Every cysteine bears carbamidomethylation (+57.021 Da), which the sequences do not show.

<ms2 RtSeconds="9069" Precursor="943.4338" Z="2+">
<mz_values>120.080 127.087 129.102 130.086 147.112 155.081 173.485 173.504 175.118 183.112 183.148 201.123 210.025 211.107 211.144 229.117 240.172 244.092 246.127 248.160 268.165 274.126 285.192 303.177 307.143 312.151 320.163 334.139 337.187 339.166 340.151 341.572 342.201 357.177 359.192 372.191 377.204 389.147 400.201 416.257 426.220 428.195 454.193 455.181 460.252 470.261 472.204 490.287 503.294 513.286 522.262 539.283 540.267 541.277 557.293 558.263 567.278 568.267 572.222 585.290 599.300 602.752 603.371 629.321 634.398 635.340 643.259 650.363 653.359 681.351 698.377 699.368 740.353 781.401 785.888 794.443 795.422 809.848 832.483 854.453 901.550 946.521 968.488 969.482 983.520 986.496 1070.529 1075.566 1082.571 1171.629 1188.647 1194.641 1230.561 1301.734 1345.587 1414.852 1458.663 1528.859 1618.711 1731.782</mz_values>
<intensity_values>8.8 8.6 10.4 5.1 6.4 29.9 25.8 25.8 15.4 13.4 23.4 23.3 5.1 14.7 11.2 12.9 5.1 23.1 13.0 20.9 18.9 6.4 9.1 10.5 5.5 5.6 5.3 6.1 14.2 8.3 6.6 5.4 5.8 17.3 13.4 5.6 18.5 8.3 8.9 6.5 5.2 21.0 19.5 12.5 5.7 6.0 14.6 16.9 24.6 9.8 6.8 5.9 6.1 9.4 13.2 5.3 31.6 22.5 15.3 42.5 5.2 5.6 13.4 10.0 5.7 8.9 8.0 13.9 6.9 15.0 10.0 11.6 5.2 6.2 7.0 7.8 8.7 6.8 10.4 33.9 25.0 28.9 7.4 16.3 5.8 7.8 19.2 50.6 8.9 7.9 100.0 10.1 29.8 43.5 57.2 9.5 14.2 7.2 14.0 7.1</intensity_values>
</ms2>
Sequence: GPLCIDCTDGFFSLQR - near certain
Molecular formula: C81H124N22O26S2; Monoisotopic mass: 1884.8499 Da; Precursor mass error: +1.7 ppm; Neutral mass: 1884.853 Da; Order taken from the database: G1-P2, G10-F11
Fragment annotation: y1 (175.118), y2 (303.177), y3 (416.257), y4 (503.294), y5 (650.363), y7 (854.453), y8 (969.482), y9 (1070.529), y10 (1230.561), y11 (1345.587), y12 (1458.663), y13 (1618.711), y13(2+) (809.848), y14 (1731.782), b2 (155.081), b3 (268.165), b4 (428.195), b5 (541.277), a2 (127.087), a3 (240.172), a4 (400.201), a5 (513.286), internal-CID (389.147), Imm-F (120.080)
Looks chimeric with: EVENLILENTQLLETK (2+), giving y1 (147.112), b2 (229.117), y2 (248.160), y3 (377.204), b4 (472.204), y4 (490.287), b5 (585.290), y5 (603.371), y8 (946.521), y9 (1075.566), y10 (1188.647), y11 (1301.734), y13 (1528.859)

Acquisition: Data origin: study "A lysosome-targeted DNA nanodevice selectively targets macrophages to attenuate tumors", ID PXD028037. Sample from Mus musculus. Digestion of the proteins employed trypsin. Instrument = Orbitrap Fusion Lumos; fragmentation = HCD.